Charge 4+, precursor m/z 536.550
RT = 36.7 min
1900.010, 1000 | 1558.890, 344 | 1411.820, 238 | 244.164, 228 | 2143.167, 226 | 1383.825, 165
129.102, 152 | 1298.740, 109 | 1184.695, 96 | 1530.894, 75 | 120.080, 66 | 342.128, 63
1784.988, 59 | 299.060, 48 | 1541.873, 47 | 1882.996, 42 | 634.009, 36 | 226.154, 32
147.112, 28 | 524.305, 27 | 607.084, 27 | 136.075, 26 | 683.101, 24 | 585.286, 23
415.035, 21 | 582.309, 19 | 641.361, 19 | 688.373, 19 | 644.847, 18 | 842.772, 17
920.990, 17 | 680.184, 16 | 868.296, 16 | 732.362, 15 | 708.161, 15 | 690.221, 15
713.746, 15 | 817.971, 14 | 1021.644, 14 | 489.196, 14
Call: RPRYKRLVDNIFPEDPK, 0.90
Modified residues: none
Theoretical neutral mass: 2142.1698 Da
Bond coverage: 7 of 16
Protein: Protein EFR3 homolog A (EFR3A, F1MLD7)
Species: Bos taurus
Observed mass: 2142.171 Da
Order taken from the database: R1-D9, P13-E14
Interpreted peaks: {"1900.010": "b15", "1558.890": "b12", "1411.820": "b11", "244.164": "y2", "2143.167": "precursor", "1383.825": "a11", "129.102": "y1-H2O", "1298.740": "b10", "1184.695": "b9", "1530.894": "a12", "120.080": "imm(F)", "342.128": "int(PED)", "1784.988": "b14", "1541.873": "b12-NH3", "1882.996": "b15-NH3", "634.009": "b15^3", "226.154": "y2-H2O", "147.112": "y1", "136.075": "imm(Y)", "585.286": "y5", "641.361": "b10-NH3^2", "489.196": "int(FPED)"}

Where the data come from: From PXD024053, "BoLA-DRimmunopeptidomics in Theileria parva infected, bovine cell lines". The sample derives from Bos taurus. Immunopeptidomics of Theileria parva-infected bovine lymphocyte cell lines with defined BoLA genotypes, to identify parasite peptides presented by BoLA-I and BoLA-DR as candidate T-cell antigens. These runs hold BoLA-DR (ILA-21) eluted peptides from individual cell lines, split into pooled odd and even HPLC fractions. The peptides were not produced by a protease digestion step.